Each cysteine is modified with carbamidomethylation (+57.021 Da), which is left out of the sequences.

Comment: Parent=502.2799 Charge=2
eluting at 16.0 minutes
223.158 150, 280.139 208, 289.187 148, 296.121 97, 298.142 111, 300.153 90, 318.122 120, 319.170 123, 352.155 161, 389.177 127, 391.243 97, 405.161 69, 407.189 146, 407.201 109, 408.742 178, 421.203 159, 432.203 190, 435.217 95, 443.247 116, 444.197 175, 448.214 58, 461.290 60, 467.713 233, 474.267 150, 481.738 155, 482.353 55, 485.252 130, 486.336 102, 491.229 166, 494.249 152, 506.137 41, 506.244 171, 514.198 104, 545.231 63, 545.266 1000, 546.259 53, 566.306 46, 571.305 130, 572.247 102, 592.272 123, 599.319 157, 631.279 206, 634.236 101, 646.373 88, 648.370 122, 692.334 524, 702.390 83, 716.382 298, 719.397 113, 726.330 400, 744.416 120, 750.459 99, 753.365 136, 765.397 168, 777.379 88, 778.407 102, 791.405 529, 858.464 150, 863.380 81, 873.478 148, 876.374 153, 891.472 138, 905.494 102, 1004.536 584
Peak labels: 319.170: y3; 448.214: y4; 545.266: y5; 692.334: y6; 791.405: y7
Best candidate: VLVFPEGSR, 99%
PTMs: none
Chemical formula: C46H74N12O13
Explained intensity: 21%
Species: Akkermansia muciniphila
Stretches of unproven order: V1-L2, G7-R9

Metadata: The sample was prepared from Akkermansia muciniphila ATCC BAA-835. Cell pellets lysed in 8 M urea, reduced, FASP alkylation and trypsin digestion, C18 ZipTip desalting; nanoElute C18 (25 cm Aurora) separation on a timsTOF Pro in positive DDA-PASEF mode; spectral counting (NSAF) quantification. The sample: strain: ATCC BAA-835; treatment: monoculture; medium: BHI base medium; material: cell pellet; time: 24 h. The proteins had been digested by trypsin. What were the spectra measured on? timsTOF Pro.